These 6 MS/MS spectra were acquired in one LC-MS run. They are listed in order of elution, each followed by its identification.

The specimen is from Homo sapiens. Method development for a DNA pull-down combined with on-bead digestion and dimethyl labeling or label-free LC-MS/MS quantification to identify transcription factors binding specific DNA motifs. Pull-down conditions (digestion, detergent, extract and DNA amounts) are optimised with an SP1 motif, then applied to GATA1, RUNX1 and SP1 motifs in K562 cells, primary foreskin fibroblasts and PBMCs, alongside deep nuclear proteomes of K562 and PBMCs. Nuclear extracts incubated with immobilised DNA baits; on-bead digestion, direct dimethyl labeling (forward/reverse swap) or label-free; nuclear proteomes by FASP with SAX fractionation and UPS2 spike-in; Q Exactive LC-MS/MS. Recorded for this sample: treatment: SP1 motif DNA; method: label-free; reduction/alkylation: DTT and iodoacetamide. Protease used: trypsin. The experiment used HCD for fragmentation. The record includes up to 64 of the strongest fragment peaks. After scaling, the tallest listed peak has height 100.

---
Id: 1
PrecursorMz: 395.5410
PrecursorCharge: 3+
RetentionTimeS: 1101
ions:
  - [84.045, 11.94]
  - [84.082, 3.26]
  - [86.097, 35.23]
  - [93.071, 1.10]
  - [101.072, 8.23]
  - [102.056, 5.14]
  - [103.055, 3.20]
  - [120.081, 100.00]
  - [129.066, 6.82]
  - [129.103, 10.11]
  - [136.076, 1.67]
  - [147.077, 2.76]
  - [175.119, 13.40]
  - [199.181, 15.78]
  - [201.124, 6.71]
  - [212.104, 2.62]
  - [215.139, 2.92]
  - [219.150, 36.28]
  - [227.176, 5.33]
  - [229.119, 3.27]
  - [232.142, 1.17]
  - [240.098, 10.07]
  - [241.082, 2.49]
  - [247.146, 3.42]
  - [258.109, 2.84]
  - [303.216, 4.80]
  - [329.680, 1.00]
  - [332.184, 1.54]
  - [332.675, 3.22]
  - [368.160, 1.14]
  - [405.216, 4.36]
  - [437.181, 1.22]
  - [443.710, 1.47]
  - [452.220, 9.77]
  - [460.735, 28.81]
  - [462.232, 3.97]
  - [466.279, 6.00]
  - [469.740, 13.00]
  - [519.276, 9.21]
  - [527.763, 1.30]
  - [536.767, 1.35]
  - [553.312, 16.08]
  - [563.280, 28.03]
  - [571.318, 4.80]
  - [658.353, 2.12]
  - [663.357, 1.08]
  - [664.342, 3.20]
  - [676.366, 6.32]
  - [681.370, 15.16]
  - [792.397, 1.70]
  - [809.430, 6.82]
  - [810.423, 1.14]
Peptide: FVEQQSYKR
Confidence: 0.99
Modifications: none
Error: +2.2 ppm
Measured neutral mass: 1183.601 Da
Stretches of unproven order: none
Peak annotations: 84.05 imm(E-H2O), 84.08 imm(K-NH3), 101.07 imm(Q), 102.06 imm(E), 120.08 imm(F), 136.08 imm(Y), 175.12 y1, 201.12 internal VE-CO, 219.15 a2, 229.12 internal VE, 240.10 internal EQ-H2O, 247.15 b2, 258.11 internal EQ, 303.22 y2, 332.18 y5-H2O(2+), 332.68 y5-NH3(2+), 405.22 y6(2+), 460.74 y7-H2O(2+), 466.28 y3, 469.74 y7(2+), 519.28 y8(2+), 553.31 y4, 663.36 y5-H2O, 664.34 y5-NH3, 681.37 y5, 792.40 y6-NH3, 809.43 y6

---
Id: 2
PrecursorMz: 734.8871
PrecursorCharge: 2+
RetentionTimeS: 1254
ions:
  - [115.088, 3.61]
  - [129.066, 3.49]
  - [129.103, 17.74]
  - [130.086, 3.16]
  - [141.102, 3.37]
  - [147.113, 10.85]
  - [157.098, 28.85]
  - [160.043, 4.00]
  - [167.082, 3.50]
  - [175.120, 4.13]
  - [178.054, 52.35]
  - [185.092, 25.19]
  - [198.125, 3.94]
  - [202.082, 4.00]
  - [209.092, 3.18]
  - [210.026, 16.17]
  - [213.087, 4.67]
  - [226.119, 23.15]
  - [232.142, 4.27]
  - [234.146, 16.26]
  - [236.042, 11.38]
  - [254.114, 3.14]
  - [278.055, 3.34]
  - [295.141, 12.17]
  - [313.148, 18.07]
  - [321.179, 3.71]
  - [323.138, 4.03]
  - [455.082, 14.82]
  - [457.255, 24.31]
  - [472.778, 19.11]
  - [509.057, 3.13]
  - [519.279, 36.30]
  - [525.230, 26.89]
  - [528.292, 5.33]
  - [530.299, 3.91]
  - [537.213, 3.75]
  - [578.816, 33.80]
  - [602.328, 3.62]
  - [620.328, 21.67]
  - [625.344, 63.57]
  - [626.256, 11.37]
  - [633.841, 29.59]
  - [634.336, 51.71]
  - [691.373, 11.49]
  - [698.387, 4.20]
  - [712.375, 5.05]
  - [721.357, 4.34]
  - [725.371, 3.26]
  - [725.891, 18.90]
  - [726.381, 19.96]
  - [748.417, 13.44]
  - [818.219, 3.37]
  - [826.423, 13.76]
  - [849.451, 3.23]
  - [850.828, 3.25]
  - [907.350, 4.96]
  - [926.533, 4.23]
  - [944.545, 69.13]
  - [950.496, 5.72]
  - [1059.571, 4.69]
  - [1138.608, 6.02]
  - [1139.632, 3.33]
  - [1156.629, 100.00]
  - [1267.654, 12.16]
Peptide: SPQPDPVKTPTSSK
Confidence: 0.99
Modifications: none
Error: +1.9 ppm
Measured neutral mass: 1467.760 Da
Stretches of unproven order: P6-V7, P10-T11
Peak annotations: 129.10 y1-H2O, 130.09 y1-NH3, 147.11 y1, 157.10 a2, 167.08 b2-H2O, 185.09 b2, 198.13 internal PQ-CO, 213.09 internal PD, 226.12 internal PQ, 234.15 y2, 295.14 b3-H2O, 313.15 b3, 321.18 y3, 472.78 y9(2+), 519.28 y5, 525.23 b5, 578.82 y11(2+), 620.33 y6, 633.84 y12-H2O(2+), 634.34 y12-NH3(2+), 691.37 y13(2+), 721.36 b7, 725.89 prec-H2O(2+), 726.38 prec-NH3(2+), 748.42 y7, 849.45 b8, 926.53 y9-H2O, 944.55 y9, 950.50 b9, 1059.57 y10, 1138.61 y11-H2O, 1156.63 y11, 1267.65 y12-NH3

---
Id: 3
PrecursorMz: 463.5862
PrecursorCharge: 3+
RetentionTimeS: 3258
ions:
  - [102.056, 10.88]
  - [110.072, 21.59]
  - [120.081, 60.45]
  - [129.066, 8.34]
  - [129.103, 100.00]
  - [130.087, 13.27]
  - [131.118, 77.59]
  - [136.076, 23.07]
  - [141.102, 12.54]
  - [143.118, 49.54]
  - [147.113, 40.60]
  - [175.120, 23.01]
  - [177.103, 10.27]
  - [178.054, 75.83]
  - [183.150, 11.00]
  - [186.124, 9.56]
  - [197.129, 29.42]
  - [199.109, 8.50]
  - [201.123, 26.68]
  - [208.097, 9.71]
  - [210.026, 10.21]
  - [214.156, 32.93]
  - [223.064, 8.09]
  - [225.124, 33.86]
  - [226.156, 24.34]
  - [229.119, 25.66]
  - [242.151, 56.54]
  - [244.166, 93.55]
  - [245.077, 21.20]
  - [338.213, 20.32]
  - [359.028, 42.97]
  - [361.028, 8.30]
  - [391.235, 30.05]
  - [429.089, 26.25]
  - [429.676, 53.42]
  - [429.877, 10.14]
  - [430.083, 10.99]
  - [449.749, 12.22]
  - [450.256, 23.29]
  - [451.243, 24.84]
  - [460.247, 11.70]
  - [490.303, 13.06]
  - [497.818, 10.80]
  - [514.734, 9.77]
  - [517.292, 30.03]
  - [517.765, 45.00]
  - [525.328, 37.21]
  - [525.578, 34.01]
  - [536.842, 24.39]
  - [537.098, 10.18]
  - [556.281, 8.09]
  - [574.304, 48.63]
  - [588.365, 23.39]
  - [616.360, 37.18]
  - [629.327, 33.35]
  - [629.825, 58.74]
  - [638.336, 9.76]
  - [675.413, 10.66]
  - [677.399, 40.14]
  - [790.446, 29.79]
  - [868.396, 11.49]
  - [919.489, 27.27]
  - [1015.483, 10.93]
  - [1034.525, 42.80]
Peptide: IQIDEDGKVFPK
Confidence: 0.99
Modifications: none
Error: +1.5 ppm
Measured neutral mass: 1387.737 Da
Stretches of unproven order: G7-K8
Peak annotations: 102.06 imm(E), 120.08 imm(F), 129.10 y1-H2O, 130.09 y1-NH3, 147.11 y1, 186.12 internal GK, 201.12 internal ID-CO, 214.16 a2, 225.12 b2-NH3, 226.16 y2-H2O, 229.12 internal ID, 242.15 b2, 244.17 y2, 245.08 internal DE, 338.21 y6(2+), 391.24 y3, 451.24 y8-H2O(2+), 460.25 y8(2+), 490.30 y4, 517.77 y9(2+), 574.30 y10(2+), 629.33 y11-H2O(2+), 629.83 y11-NH3(2+), 638.34 y11(2+), 675.41 y6, 790.45 y7, 919.49 y8, 1034.53 y9

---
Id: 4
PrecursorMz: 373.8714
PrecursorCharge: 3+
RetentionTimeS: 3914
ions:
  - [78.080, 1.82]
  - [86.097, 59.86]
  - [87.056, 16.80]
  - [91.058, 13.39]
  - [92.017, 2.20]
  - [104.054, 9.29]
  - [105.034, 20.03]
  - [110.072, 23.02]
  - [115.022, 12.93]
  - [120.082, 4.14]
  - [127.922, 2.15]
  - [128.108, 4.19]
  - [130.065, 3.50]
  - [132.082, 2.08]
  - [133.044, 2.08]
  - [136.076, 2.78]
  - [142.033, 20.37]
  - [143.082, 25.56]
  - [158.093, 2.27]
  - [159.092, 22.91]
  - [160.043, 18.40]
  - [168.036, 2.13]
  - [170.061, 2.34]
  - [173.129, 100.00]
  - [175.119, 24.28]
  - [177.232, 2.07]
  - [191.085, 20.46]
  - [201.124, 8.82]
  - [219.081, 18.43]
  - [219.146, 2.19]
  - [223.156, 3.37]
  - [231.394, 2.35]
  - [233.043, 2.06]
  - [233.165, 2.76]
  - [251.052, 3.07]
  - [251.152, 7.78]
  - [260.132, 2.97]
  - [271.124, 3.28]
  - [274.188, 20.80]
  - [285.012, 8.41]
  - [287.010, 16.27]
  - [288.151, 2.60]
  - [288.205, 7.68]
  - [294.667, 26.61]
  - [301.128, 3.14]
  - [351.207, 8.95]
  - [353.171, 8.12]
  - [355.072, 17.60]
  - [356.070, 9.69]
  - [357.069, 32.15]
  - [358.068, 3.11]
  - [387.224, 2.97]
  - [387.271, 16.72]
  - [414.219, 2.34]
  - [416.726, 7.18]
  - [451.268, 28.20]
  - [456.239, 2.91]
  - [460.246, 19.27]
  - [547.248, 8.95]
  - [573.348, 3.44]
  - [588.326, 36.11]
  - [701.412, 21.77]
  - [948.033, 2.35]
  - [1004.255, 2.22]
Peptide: SLSMLHYIR
Confidence: 0.99
Modifications: none
Error: +1.5 ppm
Measured neutral mass: 1118.592 Da
Stretches of unproven order: S1-L2
Peak annotations: 86.10 imm(L/I), 104.05 imm(M), 110.07 imm(H), 136.08 imm(Y), 158.09 y1-NH3, 173.13 a2, 175.12 y1, 191.09 internal SM-CO, 201.12 b2, 219.08 internal SM, 223.16 internal LH-CO, 251.15 internal LH, 288.21 y2, 294.67 y4(2+), 301.13 internal HY, 351.21 y5(2+), 416.73 y6(2+), 451.27 y3, 460.25 y7(2+), 588.33 y4, 701.41 y5

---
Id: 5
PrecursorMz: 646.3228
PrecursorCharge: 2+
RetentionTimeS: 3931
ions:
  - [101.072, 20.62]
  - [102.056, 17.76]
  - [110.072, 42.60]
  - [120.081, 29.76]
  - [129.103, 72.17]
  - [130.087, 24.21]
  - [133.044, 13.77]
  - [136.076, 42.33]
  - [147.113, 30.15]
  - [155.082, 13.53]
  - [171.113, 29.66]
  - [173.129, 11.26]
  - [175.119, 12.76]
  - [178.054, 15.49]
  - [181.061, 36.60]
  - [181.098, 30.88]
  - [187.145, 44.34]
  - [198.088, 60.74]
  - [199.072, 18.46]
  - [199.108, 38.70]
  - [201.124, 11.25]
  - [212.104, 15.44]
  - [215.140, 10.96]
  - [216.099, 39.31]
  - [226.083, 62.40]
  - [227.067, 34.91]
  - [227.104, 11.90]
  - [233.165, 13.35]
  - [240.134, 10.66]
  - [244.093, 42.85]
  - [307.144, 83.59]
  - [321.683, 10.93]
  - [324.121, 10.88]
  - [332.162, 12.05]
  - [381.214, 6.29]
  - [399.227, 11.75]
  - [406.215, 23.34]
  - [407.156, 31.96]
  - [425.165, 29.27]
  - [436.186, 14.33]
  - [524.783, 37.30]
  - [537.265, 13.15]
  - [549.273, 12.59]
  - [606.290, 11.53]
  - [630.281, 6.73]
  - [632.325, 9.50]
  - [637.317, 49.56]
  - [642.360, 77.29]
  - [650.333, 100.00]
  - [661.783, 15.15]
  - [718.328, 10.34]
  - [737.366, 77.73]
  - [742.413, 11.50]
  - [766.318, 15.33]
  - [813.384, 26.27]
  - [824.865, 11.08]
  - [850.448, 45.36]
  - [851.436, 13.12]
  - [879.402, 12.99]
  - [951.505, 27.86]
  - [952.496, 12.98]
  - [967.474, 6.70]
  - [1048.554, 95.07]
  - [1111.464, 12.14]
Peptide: QDPTLSPFVC(+57.02)K
Confidence: 0.99
Modifications: carbamidomethylation on C10
Error: +2.5 ppm
Measured neutral mass: 1290.631 Da
Stretches of unproven order: Q1-D2, P7-F8
Peak annotations: 101.07 a1, 120.08 imm(F), 129.10 y1-H2O, 130.09 y1-NH3, 133.04 imm(C(cam)), 147.11 y1, 171.11 internal PT-CO, 173.13 internal LS-CO, 181.10 internal PT-H2O, 187.15 internal TL-CO, 199.11 internal PT, 201.12 internal LS, 215.14 internal TL, 216.10 a2, 226.08 b2-H2O, 227.07 b2-NH3, 244.09 b2, 307.14 y2, 324.12 b3-NH3, 332.16 internal SPF, 399.23 internal PTLS, 406.22 y3, 425.17 b4-NH3, 524.78 y9(2+), 537.27 b5-H2O, 637.32 prec-H2O(2+), 650.33 y5, 737.37 y6, 850.45 y7, 951.51 y8, 1048.55 y9

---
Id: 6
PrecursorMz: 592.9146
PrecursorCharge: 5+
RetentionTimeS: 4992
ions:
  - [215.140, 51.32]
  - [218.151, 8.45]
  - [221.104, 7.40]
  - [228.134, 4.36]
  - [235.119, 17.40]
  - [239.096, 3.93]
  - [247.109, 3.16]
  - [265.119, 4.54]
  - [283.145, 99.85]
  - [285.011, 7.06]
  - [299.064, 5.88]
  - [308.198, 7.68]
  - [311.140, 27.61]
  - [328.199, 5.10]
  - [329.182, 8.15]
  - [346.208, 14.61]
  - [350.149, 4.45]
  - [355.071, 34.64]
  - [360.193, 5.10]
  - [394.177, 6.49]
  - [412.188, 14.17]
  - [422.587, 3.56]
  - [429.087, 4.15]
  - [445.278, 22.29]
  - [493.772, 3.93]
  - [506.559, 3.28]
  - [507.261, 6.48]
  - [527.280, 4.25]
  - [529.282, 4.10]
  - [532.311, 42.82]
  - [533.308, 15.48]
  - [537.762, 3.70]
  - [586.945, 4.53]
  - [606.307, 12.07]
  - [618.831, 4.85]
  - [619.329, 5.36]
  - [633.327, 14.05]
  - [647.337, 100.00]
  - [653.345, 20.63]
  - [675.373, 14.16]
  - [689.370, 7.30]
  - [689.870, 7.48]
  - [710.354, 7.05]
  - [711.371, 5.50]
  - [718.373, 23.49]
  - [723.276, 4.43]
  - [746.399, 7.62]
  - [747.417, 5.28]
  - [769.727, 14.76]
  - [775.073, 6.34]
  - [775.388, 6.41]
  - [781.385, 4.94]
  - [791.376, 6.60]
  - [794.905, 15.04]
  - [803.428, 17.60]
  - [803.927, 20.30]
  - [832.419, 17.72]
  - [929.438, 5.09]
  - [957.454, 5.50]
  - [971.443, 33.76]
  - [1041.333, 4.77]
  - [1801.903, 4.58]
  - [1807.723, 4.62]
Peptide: FYTLIPHDFGM(+15.99)KKPPLLNNADSVQAK
Confidence: 0.90
Modifications: oxidation on M11
Error: +3.4 ppm
Measured neutral mass: 2959.537 Da
Stretches of unproven order: F1-Y2, P6-N18, A25-K26
Peak annotations: 215.14 internal TL, 218.15 y2, 228.13 internal LN, 235.12 internal PH, 247.11 internal YT-H2O, 265.12 internal YT, 283.15 a2, 308.20 internal PPL, 311.14 b2, 328.20 y3-H2O, 329.18 y3-NH3, 346.21 y3, 350.15 internal PHD, 394.18 b3-H2O, 412.19 b3, 445.28 y4, 507.26 b4-H2O, 532.31 y5, 647.34 y6, 718.37 y7, 775.07 y21(3+), 832.42 y8, 929.44 y9-NH3